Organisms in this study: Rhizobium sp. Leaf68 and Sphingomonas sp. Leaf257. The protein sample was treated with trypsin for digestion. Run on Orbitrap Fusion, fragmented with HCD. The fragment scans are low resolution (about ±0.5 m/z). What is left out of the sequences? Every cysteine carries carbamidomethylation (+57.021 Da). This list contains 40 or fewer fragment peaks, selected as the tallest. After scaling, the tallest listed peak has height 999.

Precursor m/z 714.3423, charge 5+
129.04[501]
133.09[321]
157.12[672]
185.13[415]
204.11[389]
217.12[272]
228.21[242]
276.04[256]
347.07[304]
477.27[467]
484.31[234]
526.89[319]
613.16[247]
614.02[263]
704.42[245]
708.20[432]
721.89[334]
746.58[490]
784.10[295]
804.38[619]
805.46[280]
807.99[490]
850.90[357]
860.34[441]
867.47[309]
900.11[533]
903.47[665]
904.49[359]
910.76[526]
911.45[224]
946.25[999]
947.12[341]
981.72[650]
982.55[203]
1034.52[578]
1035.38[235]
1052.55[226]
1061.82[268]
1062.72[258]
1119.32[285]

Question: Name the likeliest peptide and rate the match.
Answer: AGYKPGDDVMIALDCAATEFFKDGKYNISGEGK 99%

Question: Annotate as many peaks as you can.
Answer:
m/z 129.04: b2+
m/z 204.11: y2+
m/z 477.27: y5+
m/z 526.89: y10++
m/z 704.42: y7+
m/z 708.20: y19+++
m/z 721.89: y13++
m/z 746.58: y20+++
m/z 784.10: y21+++
m/z 804.38: b8+
m/z 805.46: b8+ M+1
m/z 807.99: y22+++
m/z 867.47: y8+
m/z 903.47: b9+
m/z 904.49: b9+ M+1
m/z 910.76: y16++
m/z 946.25: y17++
m/z 981.72: y18++
m/z 1034.52: b10+
m/z 1035.38: b10+ M+1
m/z 1052.55: y10+
m/z 1061.82: y19++
m/z 1119.32: y20++

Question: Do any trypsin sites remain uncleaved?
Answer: Missed cleavage count: 2; located after K22 and K25.

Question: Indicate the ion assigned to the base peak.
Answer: m/z 946.25 is identified as y17++, representing the last 17 residues (ATEFFKDGKYNISGEGK), charge 2+.

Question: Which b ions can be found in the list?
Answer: b2, b8, b9 and b10.

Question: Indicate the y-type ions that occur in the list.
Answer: y2, y5, y7, y8, y10, y13, y16, y17, y18, y19, y20, y21 and y22.